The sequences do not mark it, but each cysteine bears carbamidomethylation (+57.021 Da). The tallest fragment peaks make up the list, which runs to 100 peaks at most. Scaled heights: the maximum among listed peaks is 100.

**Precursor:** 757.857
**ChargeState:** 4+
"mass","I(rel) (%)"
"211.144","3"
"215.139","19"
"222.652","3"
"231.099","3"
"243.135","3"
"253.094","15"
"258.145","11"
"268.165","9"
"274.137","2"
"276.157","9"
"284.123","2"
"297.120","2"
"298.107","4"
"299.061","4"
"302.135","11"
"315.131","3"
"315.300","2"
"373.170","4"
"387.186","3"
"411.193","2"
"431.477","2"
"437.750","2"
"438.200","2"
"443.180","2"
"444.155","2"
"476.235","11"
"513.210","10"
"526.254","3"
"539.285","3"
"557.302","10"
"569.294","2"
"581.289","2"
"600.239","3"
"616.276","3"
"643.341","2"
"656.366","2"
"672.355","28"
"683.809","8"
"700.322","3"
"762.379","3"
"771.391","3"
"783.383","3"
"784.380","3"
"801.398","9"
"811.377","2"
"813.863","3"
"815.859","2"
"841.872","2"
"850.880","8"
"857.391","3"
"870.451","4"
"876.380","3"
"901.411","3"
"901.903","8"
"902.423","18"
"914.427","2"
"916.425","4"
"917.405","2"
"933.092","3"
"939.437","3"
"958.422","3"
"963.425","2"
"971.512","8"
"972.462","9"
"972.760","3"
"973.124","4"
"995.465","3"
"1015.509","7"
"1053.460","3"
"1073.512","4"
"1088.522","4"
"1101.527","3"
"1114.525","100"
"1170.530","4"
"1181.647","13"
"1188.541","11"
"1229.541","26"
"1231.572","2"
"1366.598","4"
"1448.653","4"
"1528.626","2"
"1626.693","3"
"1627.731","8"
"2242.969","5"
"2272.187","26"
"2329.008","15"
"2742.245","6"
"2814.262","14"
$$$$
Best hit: ITATEALSHDYLSPYHDPTDEPVAEEK
Estimated probability: 99%
Could also be: nothing close
PTMs: none; Molecular formula: C133H198N32O49; Calculated mass: 3027.3985 Da; Explained intensity: 59%; Bonds covered: 14 of 26; From protein: Mitogen-activated protein kinase (BJF96_g158, A0A2J8FKF6); Species: Verticillium dahliae; Precursor neutral mass: 3027.399 Da
Peak assignments: b2 (215.139); int. TE (231.099); int. HD (253.094); y2-H2O (258.145); b3-H2O (268.165); int. TAT (274.137); y2 (276.157); int. ATE-H2O (284.123); int. ATE (302.135); int. ATEA (373.170); y3-H2O (387.186); int. PTDE (443.180); y4 (476.235); int. PYHD (513.210); int. PVAEE (526.254); y5-H2O (557.302); b6-H2O (569.294); y6 (672.355); y12^2 (683.809); y7-H2O (783.383); y7-NH3 (784.380); y7 (801.398); y14^2 (813.863); y15^2 (857.391); y8 (916.425); y26^3 (972.462); y17^2 (995.465); y10 (1114.525); y11 (1229.541); y12 (1366.598); y20 (2329.008); y25 (2814.262)

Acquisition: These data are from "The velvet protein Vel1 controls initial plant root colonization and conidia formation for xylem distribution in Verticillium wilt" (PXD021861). Biological source: Verticillium dahliae JR2. Protease for the digest: trypsin. Run on Q Exactive HF. Fragment m/z values are singly charged equivalents where a charge could be assigned, and as recorded otherwise.